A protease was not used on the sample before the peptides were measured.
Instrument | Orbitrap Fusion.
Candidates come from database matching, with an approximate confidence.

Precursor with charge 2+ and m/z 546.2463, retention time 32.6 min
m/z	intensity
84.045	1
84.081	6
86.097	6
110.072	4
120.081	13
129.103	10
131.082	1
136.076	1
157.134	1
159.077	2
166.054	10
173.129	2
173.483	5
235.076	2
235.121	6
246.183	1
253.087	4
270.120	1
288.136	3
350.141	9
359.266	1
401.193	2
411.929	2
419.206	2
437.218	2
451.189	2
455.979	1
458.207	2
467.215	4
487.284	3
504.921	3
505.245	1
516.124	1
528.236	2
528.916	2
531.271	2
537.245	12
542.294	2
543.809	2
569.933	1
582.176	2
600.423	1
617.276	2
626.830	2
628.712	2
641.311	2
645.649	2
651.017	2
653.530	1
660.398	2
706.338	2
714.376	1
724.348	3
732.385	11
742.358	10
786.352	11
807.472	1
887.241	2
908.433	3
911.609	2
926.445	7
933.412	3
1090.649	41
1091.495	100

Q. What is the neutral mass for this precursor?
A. Applying (m/z − 1.00728) × 2 yields 1090.478 Da.

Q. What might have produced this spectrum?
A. ASFPHTTPSM[+15.9949] (near certain, 99%)

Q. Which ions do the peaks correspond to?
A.
* 110.072 = imm. H
* 120.081 = imm. F
* 131.082 = a2
* 159.077 = b2
* 166.054 = y1
* 235.076 = y2-H2O
* 253.087 = y2
* 288.136 = b3-H2O
* 350.141 = y3
* 437.218 = PHTT internal
* 451.189 = y4
* 458.207 = y8-H2O^2+
* 467.215 = y8^2+
* 537.245 = precursor-H2O^2+
* 641.311 = b6
* 724.348 = b7-H2O
* 742.358 = b7
* 786.352 = y7
* 908.433 = b9-H2O
* 926.445 = b9
* 1091.495 = precursor

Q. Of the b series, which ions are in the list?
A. b2, b6, b7 and b9.

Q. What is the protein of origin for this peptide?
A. Poly(rC)-binding protein 2 (PCBP2, Q15366), residues 207 to 216.

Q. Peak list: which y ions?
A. y1, y2, y3, y4, y7 and y8.